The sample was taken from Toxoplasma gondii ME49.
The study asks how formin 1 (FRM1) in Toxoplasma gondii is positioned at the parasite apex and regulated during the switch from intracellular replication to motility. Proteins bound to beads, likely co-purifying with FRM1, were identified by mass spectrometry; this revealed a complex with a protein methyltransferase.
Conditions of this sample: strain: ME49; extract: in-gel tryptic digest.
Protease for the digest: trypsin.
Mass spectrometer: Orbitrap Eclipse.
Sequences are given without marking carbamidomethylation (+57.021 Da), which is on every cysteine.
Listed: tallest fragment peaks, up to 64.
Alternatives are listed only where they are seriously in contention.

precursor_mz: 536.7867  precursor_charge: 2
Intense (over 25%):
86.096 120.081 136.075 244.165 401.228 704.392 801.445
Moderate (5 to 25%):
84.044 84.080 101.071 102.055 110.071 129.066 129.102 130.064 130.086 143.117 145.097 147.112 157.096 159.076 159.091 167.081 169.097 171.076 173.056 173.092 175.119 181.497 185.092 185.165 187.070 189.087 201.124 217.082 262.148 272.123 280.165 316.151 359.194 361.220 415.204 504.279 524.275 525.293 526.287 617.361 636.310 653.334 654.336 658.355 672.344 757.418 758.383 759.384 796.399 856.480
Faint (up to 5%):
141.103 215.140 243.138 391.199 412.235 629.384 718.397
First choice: DGVPSLLESR
Match probability: 0.99
Modified residues: none; Chemical formula: C45H77N13O17; Theoretical neutral mass: 1071.5560 Da; Precursor error: +2.6 ppm; Matched intensity: 38%; Bond coverage: 8 of 9; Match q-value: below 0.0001; Precursor neutral mass: 1071.559 Da; Order not fixed by the main ion series: D1-G2
Fragment ions: E-H2O immonium = 84.044; L/I immonium = 86.096; E immonium = 102.055; b2 = 173.056; y1 = 175.119; y2 = 262.148; b3 = 272.123; y3 = 391.199; y7(2+) = 401.228; y4 = 504.279; y5 = 617.361; y6 = 704.392; y7 = 801.445